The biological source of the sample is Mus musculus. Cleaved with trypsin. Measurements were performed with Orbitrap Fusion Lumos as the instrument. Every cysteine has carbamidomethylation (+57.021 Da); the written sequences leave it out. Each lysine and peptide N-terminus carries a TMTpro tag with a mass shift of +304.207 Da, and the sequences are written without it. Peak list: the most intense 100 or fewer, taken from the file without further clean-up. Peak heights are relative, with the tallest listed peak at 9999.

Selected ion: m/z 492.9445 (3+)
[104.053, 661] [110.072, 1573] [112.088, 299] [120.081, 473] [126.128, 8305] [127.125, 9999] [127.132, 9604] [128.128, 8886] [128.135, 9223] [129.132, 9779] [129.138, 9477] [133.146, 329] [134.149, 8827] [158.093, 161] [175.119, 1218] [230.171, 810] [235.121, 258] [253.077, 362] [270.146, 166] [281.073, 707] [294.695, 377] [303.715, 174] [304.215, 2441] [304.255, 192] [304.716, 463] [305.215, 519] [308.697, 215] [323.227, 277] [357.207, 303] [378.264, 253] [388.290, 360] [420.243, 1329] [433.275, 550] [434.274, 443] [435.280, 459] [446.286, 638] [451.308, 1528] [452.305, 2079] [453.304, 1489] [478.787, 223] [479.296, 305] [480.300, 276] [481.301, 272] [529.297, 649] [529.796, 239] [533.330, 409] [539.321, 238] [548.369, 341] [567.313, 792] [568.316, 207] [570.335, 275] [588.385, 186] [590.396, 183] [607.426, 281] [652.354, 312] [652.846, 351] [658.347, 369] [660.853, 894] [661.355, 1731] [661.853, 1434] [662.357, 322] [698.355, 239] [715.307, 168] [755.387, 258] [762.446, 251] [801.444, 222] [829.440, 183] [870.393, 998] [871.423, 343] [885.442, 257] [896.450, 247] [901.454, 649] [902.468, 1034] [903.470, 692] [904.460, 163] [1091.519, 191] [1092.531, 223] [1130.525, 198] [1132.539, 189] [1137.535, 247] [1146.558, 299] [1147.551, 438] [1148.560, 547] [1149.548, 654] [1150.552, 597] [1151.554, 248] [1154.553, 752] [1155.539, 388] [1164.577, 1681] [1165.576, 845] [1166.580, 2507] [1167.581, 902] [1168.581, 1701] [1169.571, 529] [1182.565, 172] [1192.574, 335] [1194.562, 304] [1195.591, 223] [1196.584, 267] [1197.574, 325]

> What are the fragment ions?
- y1, 175.12
- y2, 607.43
- y2++, 304.22
- y6++, 529.30
- b1, 420.24
- b2, 567.31
- b3, 698.36
- b4, 755.39
- b5, 870.39
- y1-NH3, 158.09
- y2-NH3, 590.40
- y4-NH3, 762.45
- a2, 539.32
- M immonium, 104.05
- R-NH3 immonium, 112.09
- F immonium, 120.08
- cleaved tag, 305.22
- tag reporter, 126.13
- tag reporter, 127.13
- tag reporter, 127.13
- tag reporter, 128.13
- tag reporter, 128.14
- tag reporter, 129.13
- tag reporter, 129.14
- tag reporter, 133.15
- tag reporter, 134.15
- y2++ 13C, 304.72
- y6++ 13C, 529.80
- b2 13C, 568.32

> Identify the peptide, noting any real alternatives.
* DFMGDKR [very high]

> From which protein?
Histone deacetylase 11 (Hdac11, Q91WA3), residues 191 to 197.

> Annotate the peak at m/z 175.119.
The peak at m/z 175.119 is assigned to y1, which represents the last residue (R), charge 1+.